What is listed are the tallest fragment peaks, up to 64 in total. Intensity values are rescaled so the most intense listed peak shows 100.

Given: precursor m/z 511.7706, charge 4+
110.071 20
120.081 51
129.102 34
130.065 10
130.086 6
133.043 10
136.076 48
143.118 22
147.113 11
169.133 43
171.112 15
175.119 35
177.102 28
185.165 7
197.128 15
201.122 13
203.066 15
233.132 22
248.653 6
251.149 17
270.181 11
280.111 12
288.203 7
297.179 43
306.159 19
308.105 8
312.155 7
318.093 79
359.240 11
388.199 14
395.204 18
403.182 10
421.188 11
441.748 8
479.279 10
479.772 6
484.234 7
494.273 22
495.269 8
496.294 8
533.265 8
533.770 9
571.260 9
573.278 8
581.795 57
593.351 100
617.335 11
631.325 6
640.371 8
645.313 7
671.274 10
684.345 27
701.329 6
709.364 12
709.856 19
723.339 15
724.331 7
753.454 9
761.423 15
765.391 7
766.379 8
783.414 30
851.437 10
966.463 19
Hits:
1) TFHGAGLVVPVDKNDVGYR (very strong, 99%)
PTMs: none | Share of listed intensity explained: 37% | Protein match: Histone PARylation factor 1 (HPF1, Q9NWY4) | Residues: 221-239 | Precursor neutral mass: 2043.053 Da
Assignments: 581.795 (y10++), 120.081 (imm(F)), 136.076 (imm(Y)), 175.119 (y1), 783.414 (b8), 684.345 (b7), 494.273 (y4), 110.071 (imm(H)), 966.463 (y8), 395.204 (y3), 723.339 (y6), 388.199 (y10+++), 270.181 (GLV internal), 851.437 (y7), 571.260 (b6), 533.770 (y9++ isotope), 533.265 (y9++), 441.748 (b9++), 573.278 (y10-NH3++), 312.155 (PVD internal), 631.325 (y11++)

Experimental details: Source species: Homo sapiens. Experimental condition: strain: primary erythroid progenitor (CFU-E) cells; material: whole cell lysate; clinical group: healthy donor; treatment: unstimulated, growth factor deprived; method: label-free LC-MS/MS, Q Exactive. The sample was digested using trypsin. Fragmentation technique: HCD.